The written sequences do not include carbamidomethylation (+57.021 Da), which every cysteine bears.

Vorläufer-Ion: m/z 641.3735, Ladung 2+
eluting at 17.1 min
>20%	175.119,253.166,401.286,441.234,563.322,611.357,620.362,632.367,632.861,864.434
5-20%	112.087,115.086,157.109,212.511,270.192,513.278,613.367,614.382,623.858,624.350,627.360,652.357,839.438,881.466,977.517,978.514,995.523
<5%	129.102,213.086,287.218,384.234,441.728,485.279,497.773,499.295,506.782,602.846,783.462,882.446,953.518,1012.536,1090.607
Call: IRNERPDIIR (prob. 99%)
Mods: none; Bonds covered: 7 of 9; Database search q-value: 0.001
Ion assignments:
| m/z | ion |
|---|---|
| 175.119 | y1 |
| 401.286 | y3 |
| 613.367 | y5 |
| 1012.536 | y8 |
| 506.782 | y8++ |
| 270.192 | b2 |
| 384.234 | b3 |
| 513.278 | b4 |
| 881.466 | b7 |
| 441.234 | b7++ |
| 497.773 | b8++ |
| 157.109 | y1-H2O |
| 499.295 | y4-NH3 |
| 995.523 | y8-NH3 |
| 253.166 | b2-NH3 |
| 652.357 | b5-NH3 |
| 864.434 | b7-NH3 |
| 977.517 | b8-NH3 |
| 1090.607 | b9-NH3 |
| 632.367 | precursor-H2O++ |
| 632.861 | precursor-NH3++ |
| 213.086 | PD internal |
| 112.087 | imm(R-NH3) |

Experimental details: Organism of origin: Hyphomicrobium sp. MC8b. The sample: strain: MC8b; material: cells; medium: mineral minimal medium; time: exponential phase; genome: PRJEB40967. enzyme=trypsin. The data come from Q Exactive HF.